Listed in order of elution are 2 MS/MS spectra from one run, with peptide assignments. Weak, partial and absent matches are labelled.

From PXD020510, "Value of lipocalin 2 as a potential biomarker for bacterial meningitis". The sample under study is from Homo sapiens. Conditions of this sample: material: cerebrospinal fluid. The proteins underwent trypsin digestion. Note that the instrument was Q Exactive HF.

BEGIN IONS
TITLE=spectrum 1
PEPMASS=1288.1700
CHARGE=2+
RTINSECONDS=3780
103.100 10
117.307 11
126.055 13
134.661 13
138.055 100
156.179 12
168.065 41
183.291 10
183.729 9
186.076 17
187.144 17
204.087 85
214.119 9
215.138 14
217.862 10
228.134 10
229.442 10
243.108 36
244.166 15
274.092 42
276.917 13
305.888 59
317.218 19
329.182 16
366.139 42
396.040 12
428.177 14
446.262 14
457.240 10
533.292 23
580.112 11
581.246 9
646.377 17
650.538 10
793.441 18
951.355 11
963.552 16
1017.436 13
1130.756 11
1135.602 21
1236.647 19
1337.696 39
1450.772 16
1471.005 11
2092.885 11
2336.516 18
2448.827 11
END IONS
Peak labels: no assignments
Leading candidate: no reliable match

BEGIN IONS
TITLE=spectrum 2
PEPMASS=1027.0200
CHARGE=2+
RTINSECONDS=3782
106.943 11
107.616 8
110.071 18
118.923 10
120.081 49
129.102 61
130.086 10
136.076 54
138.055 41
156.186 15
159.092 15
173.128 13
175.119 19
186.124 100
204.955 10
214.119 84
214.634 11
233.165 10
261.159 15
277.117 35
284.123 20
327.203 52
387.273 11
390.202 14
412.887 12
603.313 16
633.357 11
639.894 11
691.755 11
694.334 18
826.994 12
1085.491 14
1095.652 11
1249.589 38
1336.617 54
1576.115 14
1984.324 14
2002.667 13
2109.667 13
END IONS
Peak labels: no assignments
Leading candidate: unknown